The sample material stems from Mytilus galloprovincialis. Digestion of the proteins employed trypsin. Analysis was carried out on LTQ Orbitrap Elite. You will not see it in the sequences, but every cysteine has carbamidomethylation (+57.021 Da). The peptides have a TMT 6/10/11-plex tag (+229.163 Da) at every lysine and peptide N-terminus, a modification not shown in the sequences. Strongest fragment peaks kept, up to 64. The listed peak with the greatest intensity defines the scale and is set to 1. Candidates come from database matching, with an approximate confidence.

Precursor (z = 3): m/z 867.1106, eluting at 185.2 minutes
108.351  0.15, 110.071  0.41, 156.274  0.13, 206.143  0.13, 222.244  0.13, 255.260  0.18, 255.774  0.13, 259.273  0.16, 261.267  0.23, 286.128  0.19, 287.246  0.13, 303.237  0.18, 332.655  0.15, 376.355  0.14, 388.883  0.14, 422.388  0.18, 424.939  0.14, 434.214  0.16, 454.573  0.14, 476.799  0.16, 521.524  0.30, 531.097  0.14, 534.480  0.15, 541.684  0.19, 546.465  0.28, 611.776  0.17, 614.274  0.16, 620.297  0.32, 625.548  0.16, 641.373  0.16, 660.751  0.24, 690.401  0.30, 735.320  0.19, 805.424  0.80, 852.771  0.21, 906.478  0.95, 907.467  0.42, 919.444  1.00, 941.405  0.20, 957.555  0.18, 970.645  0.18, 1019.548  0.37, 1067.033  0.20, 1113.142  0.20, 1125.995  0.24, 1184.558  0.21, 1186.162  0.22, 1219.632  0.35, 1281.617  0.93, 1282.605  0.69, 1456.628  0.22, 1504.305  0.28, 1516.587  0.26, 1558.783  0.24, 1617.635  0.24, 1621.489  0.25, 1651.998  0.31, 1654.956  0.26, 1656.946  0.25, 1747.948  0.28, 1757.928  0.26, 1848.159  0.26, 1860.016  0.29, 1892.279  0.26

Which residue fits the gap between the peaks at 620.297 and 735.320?
The separation is 115.023, consistent with aspartate (D) at residue mass 115.027.

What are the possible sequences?
- IAFEDTIAEVPGAHAIDCVWR (prob. 0.99)

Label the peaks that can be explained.
110.071 (imm H); 434.214 (int(PGAHA)); 620.297 (y4); 690.401 (b4); 735.320 (y5); 805.424 (b5); 906.478 (b6); 919.444 (y7); 1019.548 (b7); 1184.558 (y10); 1219.632 (b9); 1281.617 (y11)